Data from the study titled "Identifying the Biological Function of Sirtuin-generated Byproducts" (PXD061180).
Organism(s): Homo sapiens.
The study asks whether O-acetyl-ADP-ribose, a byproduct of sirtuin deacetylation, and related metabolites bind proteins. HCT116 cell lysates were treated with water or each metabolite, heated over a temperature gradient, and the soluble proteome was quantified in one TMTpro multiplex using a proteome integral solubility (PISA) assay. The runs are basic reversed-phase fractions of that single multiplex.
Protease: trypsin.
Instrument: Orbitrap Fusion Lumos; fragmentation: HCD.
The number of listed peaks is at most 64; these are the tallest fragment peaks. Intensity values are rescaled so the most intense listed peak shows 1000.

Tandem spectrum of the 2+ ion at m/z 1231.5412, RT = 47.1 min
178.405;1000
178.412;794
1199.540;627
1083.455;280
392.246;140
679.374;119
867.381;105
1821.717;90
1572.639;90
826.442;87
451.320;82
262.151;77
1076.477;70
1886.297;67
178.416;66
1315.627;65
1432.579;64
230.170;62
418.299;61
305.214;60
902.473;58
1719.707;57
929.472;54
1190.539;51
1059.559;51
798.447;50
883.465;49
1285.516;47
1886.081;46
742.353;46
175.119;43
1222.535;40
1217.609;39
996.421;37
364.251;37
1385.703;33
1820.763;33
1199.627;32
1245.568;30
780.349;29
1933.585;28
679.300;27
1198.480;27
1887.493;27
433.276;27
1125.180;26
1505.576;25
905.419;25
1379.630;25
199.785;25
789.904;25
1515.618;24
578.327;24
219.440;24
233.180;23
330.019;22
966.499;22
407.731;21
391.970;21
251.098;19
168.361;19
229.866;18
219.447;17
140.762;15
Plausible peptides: {"[TMTpro]-SWTFGM[Oxidation]FSDSESTGGSSESR": "99%"}
PTMs: a TMTpro tag on the N-terminus and oxidation on M6 | Chemical formula: C97[13C]7H153N25[15N]2O40S | Precursor error: +0.6 ppm | Matched intensity: 42% | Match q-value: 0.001 | Source protein: Rho GTPase-activating protein 29 (ARHGAP29, Q52LW3) | Species: Homo sapiens | Residues whose order the peaks leave open: G14-E18
Labelled peaks: 175.119 y1 | 262.151 y2 | 305.214 intact tag | 364.251 a1 | 392.246 b1 | 578.327 b2 | 679.300 y7 | 679.374 b3 | 780.349 y8 | 798.447 a4 | 826.442 b4 | 867.381 y9 | 883.465 b5 | 966.499 b6-CH4SO | 996.421 y10 | 1083.455 y11 | 1198.480 y12 | 1199.540 p-CH4SO++ | 1222.535 p-H2O++ | 1285.516 y13 | 1315.627 b9-CH4SO | 1379.630 b9 | 1432.579 y14 | 1515.618 y15-CH4SO | 1572.639 y16-CH4SO | 1719.707 y17-CH4SO | 1820.763 y18-CH4SO